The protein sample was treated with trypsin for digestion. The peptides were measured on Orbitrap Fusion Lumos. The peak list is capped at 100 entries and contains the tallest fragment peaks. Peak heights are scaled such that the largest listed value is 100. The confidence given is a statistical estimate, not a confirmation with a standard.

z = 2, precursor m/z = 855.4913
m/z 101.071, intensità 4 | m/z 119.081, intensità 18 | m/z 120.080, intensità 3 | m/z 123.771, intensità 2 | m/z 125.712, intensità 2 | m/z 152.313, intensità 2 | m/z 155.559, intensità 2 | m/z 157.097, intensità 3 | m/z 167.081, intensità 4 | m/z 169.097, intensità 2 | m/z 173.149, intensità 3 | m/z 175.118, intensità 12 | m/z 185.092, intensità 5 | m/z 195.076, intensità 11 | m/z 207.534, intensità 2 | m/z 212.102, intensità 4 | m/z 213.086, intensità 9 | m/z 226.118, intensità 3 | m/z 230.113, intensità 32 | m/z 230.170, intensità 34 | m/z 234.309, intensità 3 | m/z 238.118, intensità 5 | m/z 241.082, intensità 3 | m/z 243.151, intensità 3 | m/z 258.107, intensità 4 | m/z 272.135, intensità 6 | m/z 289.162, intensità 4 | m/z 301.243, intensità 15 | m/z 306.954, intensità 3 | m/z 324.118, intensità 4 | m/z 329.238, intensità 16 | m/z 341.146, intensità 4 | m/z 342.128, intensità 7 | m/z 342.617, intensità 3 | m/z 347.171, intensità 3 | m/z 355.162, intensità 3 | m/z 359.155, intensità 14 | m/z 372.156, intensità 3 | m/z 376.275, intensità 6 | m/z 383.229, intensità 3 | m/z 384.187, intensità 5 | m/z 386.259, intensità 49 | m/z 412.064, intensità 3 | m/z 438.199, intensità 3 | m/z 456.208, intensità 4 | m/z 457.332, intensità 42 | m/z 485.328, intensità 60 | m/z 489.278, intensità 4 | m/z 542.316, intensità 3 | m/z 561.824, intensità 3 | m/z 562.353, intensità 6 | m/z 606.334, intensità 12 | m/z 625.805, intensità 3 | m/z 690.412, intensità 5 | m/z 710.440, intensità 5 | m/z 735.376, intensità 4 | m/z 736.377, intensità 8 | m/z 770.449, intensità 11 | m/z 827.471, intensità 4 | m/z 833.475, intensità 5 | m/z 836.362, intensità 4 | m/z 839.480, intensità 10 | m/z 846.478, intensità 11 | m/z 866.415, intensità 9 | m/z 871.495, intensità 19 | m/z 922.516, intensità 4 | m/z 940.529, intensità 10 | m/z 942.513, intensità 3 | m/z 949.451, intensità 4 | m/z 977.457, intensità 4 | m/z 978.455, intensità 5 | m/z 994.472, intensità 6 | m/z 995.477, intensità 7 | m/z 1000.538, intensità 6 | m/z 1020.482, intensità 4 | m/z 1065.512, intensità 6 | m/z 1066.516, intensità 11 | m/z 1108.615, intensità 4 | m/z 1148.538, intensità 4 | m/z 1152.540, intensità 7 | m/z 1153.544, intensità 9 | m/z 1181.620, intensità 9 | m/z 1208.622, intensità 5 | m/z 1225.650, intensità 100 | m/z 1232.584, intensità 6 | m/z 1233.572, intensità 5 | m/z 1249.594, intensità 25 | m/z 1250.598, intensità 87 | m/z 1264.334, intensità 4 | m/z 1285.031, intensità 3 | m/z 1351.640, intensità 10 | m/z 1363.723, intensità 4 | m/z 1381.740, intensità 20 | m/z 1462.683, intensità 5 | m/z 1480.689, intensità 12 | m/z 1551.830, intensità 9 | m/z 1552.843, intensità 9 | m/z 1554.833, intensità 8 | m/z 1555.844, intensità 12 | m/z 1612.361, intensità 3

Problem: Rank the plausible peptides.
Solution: (tmt)-VGVPQETPALTVNR
Assignment confidence: secure, 99%

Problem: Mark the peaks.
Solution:
y11 1225.650
b3 485.328
b2 386.259
a3 457.332
whole tag 230.170
internal-QE-CO 230.113
y13 1381.740
y8 871.495
b1 329.238
a1 301.243
internal-QET 359.155
y1 175.118
y7 770.449
p-H2O++ 846.478
b6 839.480
b7 940.529
y2-NH3 272.135
y9 1000.538
y11-NH3 1208.622
b5 710.440
internal-PQET 456.208
y4 489.278
y13-H2O 1363.723
b9 1108.615
Imm-Q 101.071
internal-QET-H2O 341.146
internal-QE 258.107
y2 289.162
b7-H2O 922.516
internal-GV 157.097
internal-TPAL 383.229
internal-PQE 355.162
internal-PQ 226.118
internal-PA 169.097

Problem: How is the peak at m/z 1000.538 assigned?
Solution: m/z 1000.538 is y9: the last 9 residues (ETPALTVNR), charge 1+.

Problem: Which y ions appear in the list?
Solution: y1, y2, y4, y7, y8, y9, y11 and y13.

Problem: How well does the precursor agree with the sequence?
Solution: The calculated m/z equals 855.4910; accordingly, the error equals +0.3 ppm.